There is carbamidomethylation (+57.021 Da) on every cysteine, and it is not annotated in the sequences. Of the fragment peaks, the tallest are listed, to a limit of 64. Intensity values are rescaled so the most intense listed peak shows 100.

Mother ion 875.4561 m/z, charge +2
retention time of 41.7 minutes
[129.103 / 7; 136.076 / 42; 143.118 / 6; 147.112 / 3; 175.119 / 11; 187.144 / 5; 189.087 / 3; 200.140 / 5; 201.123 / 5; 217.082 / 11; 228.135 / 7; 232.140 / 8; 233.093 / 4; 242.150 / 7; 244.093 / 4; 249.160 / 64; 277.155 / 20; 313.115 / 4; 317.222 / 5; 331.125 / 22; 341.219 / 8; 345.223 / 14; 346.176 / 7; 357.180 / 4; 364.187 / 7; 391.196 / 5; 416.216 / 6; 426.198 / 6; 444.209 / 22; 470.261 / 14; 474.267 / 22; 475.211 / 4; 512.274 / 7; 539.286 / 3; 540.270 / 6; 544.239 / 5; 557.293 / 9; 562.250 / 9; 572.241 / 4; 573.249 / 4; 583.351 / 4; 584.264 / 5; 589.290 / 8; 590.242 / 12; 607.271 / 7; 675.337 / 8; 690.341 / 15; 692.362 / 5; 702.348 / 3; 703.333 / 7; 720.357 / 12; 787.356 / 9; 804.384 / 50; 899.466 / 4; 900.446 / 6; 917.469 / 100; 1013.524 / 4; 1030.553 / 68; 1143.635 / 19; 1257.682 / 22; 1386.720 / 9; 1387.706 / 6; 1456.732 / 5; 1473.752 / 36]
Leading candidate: YISENLIINTDELGR [0.99]
Modified residues: none | Monoisotopic mass: 1748.8945 Da | Precursor error: +1.8 ppm | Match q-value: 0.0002 | Residues the ladder does not order: Y1-I2
Annotation:
136.076,Y immonium
175.119,y1
189.087,int SE-CO
200.140,int NL-CO
201.123,int IS
217.082,int SE
228.135,int NL
232.140,y2
244.093,int EN
249.160,a2
277.155,b2
313.115,int SEN-H2O
331.125,int SEN
341.219,int NLI
345.223,y3
346.176,b3-H2O
357.180,int ENL
364.187,b3
444.209,int ISEN
470.261,int ENLI
474.267,y4
589.290,y5
590.242,b5-NH3
607.271,b5
690.341,y6
692.362,a6
702.348,b6-H2O
703.333,b6-NH3
720.357,b6
787.356,y7-NH3
804.384,y7
899.466,y8-H2O
900.446,y8-NH3
917.469,y8
1013.524,y9-NH3
1030.553,y9
1143.635,y10
1257.682,y11
1386.720,y12
1456.732,y13-NH3
1473.752,y13

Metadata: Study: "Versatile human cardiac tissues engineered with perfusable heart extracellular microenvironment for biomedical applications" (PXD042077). The sample was obtained from Sus scrofa domesticus. Sample details: material: decellularized heart extracellular matrix hydrogel. Proteolytic enzyme: trypsin. Note that the data were acquired on Q Exactive HF with HCD fragmentation.